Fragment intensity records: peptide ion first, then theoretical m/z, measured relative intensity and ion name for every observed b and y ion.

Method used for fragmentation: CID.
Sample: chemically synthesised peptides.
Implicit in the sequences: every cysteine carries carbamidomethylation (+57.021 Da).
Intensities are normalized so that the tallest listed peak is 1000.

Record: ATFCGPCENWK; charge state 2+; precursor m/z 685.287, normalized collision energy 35
mass=333.1921, height=70 "y2"
mass=417.1842, height=20 "y6²⁺"
mass=447.2350, height=130 "y3"
mass=480.1911, height=110 "b4"
mass=525.7102, height=250 "y8²⁺"
mass=537.2126, height=50 "b5"
mass=576.2776, height=80 "y4"
mass=599.2444, height=1000 "y9²⁺"
mass=634.2654, height=20 "b6"
mass=649.7682, height=110 "y10²⁺"
mass=736.3083, height=30 "y5"
mass=794.2960, height=40 "b7"
mass=833.3610, height=290 "y6"
mass=890.3825, height=710 "y7"
mass=923.3386, height=70 "b8"
mass=1037.3815, height=60 "b9"
mass=1050.4132, height=290 "y8"
mass=1197.4816, height=80 "y9"
mass=1223.4608, height=70 "b10"

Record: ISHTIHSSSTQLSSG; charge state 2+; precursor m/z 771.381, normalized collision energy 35
mass=338.1823, height=20 "b3"
mass=363.1874, height=30 "y4"
mass=439.2299, height=30 "b4"
mass=491.2460, height=30 "y5"
mass=526.2620, height=20 "b10²⁺"
mass=552.3140, height=50 "b5"
mass=590.2913, height=490 "b11²⁺"
mass=592.2937, height=40 "y6"
mass=646.8333, height=1000 "b12²⁺"
mass=671.3233, height=200 "y13²⁺"
mass=679.3257, height=30 "y7"
mass=689.3729, height=90 "b6"
mass=690.3493, height=830 "b13²⁺"
mass=714.8393, height=60 "y14²⁺"
mass=733.8654, height=330 "b14²⁺"
mass=853.3898, height=40 "y9"
mass=863.4370, height=40 "b8"
mass=950.4690, height=40 "b9"
mass=990.4487, height=80 "y10"
mass=1051.5167, height=50 "b10"
mass=1103.5327, height=20 "y11"
mass=1179.5753, height=130 "b11"
mass=1204.5804, height=40 "y12"
mass=1292.6593, height=60 "b12"

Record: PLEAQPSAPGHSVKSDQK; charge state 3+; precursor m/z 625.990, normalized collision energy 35
mass=211.1441, height=70 "b2"
mass=239.1188, height=20 "y4²⁺"
mass=275.1714, height=90 "y2"
mass=340.1867, height=110 "b3"
mass=411.2238, height=100 "b4"
mass=464.7460, height=20 "y8²⁺"
mass=477.2303, height=30 "y4"
mass=539.2824, height=290 "b5"
mass=541.7831, height=130 "y10²⁺"
mass=543.2723, height=30 "b11²⁺"
mass=577.3016, height=50 "y11²⁺"
mass=586.7884, height=20 "b12²⁺"
mass=605.3253, height=50 "y5"
mass=636.3351, height=10 "b6"
mass=669.3441, height=1000 "y13²⁺"
mass=700.3701, height=10 "b14²⁺"
mass=704.3937, height=30 "y6"
mass=733.3734, height=70 "y14²⁺"
mass=768.8919, height=290 "y15²⁺"
mass=791.4258, height=50 "y7"
mass=794.4043, height=30 "b8"
mass=801.3995, height=710 "b16²⁺"
mass=833.4132, height=620 "y16²⁺"
mass=865.4288, height=50 "b17²⁺"
mass=889.9552, height=110 "y17²⁺"
mass=891.4570, height=20 "b9"
mass=1082.5588, height=50 "y10"

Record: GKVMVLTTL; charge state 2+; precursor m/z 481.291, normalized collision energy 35
mass=186.1237, height=50 "b2"
mass=233.1496, height=170 "y2"
mass=285.1921, height=20 "b3"
mass=334.1973, height=440 "y3"
mass=415.7439, height=80 "b8²⁺"
mass=416.2326, height=310 "b4"
mass=447.2813, height=750 "y4"
mass=452.7804, height=10 "y8²⁺"
mass=515.3010, height=1000 "b5"
mass=546.3497, height=230 "y5"
mass=628.3851, height=760 "b6"
mass=677.3902, height=40 "y6"
mass=729.4327, height=190 "b7"
mass=776.4586, height=90 "y7"
mass=830.4804, height=160 "b8"

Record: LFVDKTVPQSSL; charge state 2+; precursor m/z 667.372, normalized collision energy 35
mass=261.1598, height=50 "b2"
mass=306.1660, height=10 "y3"
mass=360.2282, height=10 "b3"
mass=434.2245, height=10 "y4"
mass=475.2551, height=20 "b4"
mass=531.2773, height=1000 "y5"
mass=537.2955, height=20 "y10²⁺"
mass=558.3084, height=20 "b10²⁺"
mass=601.8244, height=90 "b11²⁺"
mass=603.3501, height=40 "b5"
mass=610.8297, height=20 "y11²⁺"
mass=630.3457, height=70 "y6"
mass=704.3978, height=60 "b6"
mass=731.3934, height=20 "y7"
mass=803.4662, height=750 "b7"
mass=859.4883, height=10 "y8"
mass=900.5189, height=10 "b8"
mass=974.5153, height=50 "y9"
mass=1028.5775, height=50 "b9"
mass=1073.5837, height=100 "y10"
mass=1115.6095, height=30 "b10"

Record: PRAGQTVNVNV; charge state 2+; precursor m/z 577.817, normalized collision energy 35
mass=232.1292, height=383 "y2"
mass=254.1611, height=100 "b2"
mass=325.1983, height=17 "b3"
mass=331.1976, height=83 "y3"
mass=382.2197, height=33 "b4"
mass=412.7223, height=383 "b8²⁺"
mass=445.2405, height=200 "y4"
mass=462.2565, height=667 "b9²⁺"
mass=510.2783, height=783 "b5"
mass=519.2780, height=900 "b10²⁺"
mass=544.3090, height=50 "y5"
mass=611.3260, height=100 "b6"
mass=645.3566, height=33 "y6"
mass=710.3944, height=700 "b7"
mass=824.4373, height=383 "b8"
mass=901.4738, height=67 "y9"
mass=923.5057, height=1000 "b9"
mass=1037.5487, height=17 "b10"

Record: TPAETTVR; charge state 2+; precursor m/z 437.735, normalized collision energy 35
mass=175.1190, height=30 "y1"
mass=199.1077, height=140 "b2"
mass=270.1448, height=80 "b3"
mass=274.1874, height=10 "y2"
mass=338.6848, height=20 "y6²⁺"
mass=375.2350, height=70 "y3"
mass=387.2112, height=1000 "y7²⁺"
mass=399.1874, height=100 "b4"
mass=476.2827, height=270 "y4"
mass=500.2351, height=20 "b5"
mass=605.3253, height=230 "y5"
mass=676.3624, height=470 "y6"
mass=773.4152, height=30 "y7"

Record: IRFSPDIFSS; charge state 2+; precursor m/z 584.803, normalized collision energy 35
mass=193.0819, height=110 "y2"
mass=270.1924, height=30 "b2"
mass=340.1503, height=170 "y3"
mass=415.2320, height=80 "b7²⁺"
mass=417.2609, height=20 "b3"
mass=453.2344, height=40 "y4"
mass=488.7662, height=360 "b8²⁺"
mass=504.2929, height=100 "b4"
mass=528.2615, height=30 "y9²⁺"
mass=532.2822, height=1000 "b9²⁺"
mass=568.2613, height=60 "y5"
mass=665.3141, height=70 "y6"
mass=716.3726, height=70 "b6"
mass=752.3461, height=10 "y7"
mass=829.4567, height=600 "b7"
mass=899.4146, height=40 "y8"
mass=976.5251, height=520 "b8"
mass=1063.5571, height=20 "b9"

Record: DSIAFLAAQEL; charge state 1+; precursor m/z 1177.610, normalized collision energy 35
mass=531.2773, height=40 "y5"
mass=644.3614, height=30 "y6"
mass=647.3399, height=70 "b6"
mass=718.3770, height=150 "b7"
mass=789.4141, height=270 "b8"
mass=791.4298, height=60 "y7"
mass=862.4669, height=30 "y8"
mass=917.4727, height=180 "b9"
mass=975.5510, height=20 "y9"
mass=1046.5153, height=1000 "b10"

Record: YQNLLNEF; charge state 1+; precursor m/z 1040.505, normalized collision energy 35
mass=292.1292, height=20 "b2"
mass=406.1721, height=90 "b3"
mass=409.1718, height=30 "y3"
mass=519.2562, height=170 "b4"
mass=522.2559, height=50 "y4"
mass=632.3402, height=430 "b5"
mass=635.3399, height=80 "y5"
mass=746.3832, height=240 "b6"
mass=749.3828, height=180 "y6"
mass=875.4258, height=1000 "b7"
mass=877.4414, height=20 "y7"

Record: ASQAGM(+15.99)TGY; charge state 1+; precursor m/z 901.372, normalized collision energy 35
mass=287.1350, height=29 "b3"
mass=340.1503, height=188 "y3"
mass=358.1721, height=43 "b4"
mass=415.1936, height=29 "b5"
mass=487.1857, height=275 "y4"
mass=544.2072, height=971 "y5"
mass=562.2290, height=768 "b6"
mass=615.2443, height=1000 "y6"
mass=663.2767, height=841 "b7"
mass=720.2981, height=652 "b8"
mass=743.3029, height=783 "y7"
mass=830.3349, height=101 "y8"

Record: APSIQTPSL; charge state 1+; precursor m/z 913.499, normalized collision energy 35
mass=316.1867, height=170 "y3"
mass=369.2133, height=50 "b4"
mass=417.2344, height=110 "y4"
mass=497.2718, height=230 "b5"
mass=545.2930, height=140 "y5"
mass=598.3195, height=1000 "b6"
mass=658.3770, height=30 "y6"
mass=695.3723, height=30 "b7"
mass=745.4091, height=20 "y7"
mass=782.4043, height=140 "b8"
mass=842.4618, height=50 "y8"